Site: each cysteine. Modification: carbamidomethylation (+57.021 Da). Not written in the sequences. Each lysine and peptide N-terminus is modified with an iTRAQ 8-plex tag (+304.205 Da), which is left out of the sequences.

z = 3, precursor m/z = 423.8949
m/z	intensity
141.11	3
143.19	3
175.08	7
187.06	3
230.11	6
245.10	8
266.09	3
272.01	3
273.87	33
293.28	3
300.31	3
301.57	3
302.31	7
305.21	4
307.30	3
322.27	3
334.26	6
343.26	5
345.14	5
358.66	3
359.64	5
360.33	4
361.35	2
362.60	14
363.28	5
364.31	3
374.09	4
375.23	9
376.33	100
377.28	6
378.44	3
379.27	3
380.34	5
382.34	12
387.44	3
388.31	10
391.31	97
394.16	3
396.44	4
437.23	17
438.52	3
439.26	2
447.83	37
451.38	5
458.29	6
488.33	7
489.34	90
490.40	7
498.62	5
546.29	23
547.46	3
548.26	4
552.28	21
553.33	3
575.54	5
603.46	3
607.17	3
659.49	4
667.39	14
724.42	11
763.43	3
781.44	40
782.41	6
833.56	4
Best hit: AIGGDDYVR
Estimated confidence: firm
Modified residues: only the fixed ones | Mass error: -3.1 ppm | Share of listed intensity explained: 77% | Backbone bonds with an ion: 7 of 8 | Protein: Prenylcysteine oxidase 1 (Pcyox1, Q99ML5) | Precursor neutral mass: 1268.663 Da | Order not fixed by the main ion series: Y7-V8
Fragment matches:
y1	175.08
b2++	245.10
b3++ or y2	273.87
y5++	334.26
y6++	362.60
b1	376.33
b1 isotope	377.28
y7-H2O++	382.34
y7++	391.31
y3	437.23
y8++	447.83
b2	489.34
b2 isotope	490.40
b3	546.29
b3 isotope	547.46
y4	552.28
y4 isotope	553.33
b4	603.46
y5	667.39
y6	724.42
y7	781.44
y7 isotope	782.41
b6	833.56

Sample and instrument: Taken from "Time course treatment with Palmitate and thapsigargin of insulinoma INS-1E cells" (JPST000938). The material is from Rattus rattus. The sample: material: INS-1E insulinoma cells; strain: INS-1E. The protease here was trypsin. Run on LTQ Orbitrap Velos, fragmented with CID. The fragment scans are low resolution (about ±0.5 m/z).